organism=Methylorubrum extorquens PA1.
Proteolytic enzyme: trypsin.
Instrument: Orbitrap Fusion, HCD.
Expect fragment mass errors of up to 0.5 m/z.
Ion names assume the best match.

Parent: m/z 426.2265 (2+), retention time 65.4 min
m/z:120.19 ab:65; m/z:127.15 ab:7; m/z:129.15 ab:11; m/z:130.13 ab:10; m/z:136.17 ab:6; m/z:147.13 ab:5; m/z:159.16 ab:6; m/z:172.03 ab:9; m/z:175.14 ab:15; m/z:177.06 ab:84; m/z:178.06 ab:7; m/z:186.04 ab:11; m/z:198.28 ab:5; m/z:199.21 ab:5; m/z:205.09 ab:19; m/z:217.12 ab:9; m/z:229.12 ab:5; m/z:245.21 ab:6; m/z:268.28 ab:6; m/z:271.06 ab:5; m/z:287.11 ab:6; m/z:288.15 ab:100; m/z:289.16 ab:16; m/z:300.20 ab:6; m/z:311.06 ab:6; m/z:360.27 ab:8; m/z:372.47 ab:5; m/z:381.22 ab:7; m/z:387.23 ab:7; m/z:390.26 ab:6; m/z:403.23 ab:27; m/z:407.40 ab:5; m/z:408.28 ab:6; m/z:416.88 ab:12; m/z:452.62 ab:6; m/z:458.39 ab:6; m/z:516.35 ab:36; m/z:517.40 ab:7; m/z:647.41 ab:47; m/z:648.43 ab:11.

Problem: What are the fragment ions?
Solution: 175.14 y1; 288.15 y2; 403.23 y3; 516.35 y4; 647.41 y5; 205.09 b2; 177.06 a2; 120.19 imm(F); 517.40 y4 M+1; 648.43 y5 M+1

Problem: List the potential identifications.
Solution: GFMLDLR (prob. 99%)